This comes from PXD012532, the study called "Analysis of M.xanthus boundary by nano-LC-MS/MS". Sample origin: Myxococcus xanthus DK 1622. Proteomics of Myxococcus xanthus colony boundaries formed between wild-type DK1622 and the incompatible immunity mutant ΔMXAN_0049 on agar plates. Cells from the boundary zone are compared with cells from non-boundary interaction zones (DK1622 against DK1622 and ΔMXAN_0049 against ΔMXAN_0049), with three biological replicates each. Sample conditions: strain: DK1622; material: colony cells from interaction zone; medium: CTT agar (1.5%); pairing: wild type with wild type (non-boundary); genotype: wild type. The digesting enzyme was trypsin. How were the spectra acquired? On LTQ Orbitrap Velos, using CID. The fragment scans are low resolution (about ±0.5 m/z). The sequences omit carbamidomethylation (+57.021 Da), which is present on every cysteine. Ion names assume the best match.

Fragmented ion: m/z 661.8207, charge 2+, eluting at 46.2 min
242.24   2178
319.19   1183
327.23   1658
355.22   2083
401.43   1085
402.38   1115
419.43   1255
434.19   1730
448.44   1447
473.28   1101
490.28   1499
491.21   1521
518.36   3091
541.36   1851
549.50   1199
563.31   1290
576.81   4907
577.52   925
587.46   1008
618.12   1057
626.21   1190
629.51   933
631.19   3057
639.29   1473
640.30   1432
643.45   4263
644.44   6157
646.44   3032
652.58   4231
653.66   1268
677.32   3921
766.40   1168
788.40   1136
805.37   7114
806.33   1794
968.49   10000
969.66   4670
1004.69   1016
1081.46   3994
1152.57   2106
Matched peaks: [(319.19, "y_3 +SGR"), (434.19, "y_4 +D"), (563.31, "y_5 +E"), (677.32, "y_6 +N"), (805.37, "y_7 +Q"), (968.49, "y_8 +Y"), (1081.46, "y_9 +L"), (541.36, "y_9++"), (1152.57, "y_10 +A"), (576.81, "y_10++"), (242.24, "b_3 +AVA"), (355.22, "b_4 +L"), (518.36, "b_5 +Y"), (646.44, "b_6 +Q"), (788.40, "y_7-NH3"), (327.23, "a_4"), (490.28, "a_5"), (652.58, "precursor-H2O++"), (806.33, "y_7 isotope"), (969.66, "y_8 isotope")]
Possible identities:
* AVALYQNEDSGR - 0.99
PTMs: none; Calculated monoisotopic mass: 1321.6262 Da; Precursor mass error: +0.5 ppm; Intensity explained: 65%; Bonds covered: 8 of 11; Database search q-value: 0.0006; Species: Myxococcus xanthus; Precursor neutral mass: 1321.627 Da; Order not fixed by the main ion series: A1-V2, S10-R12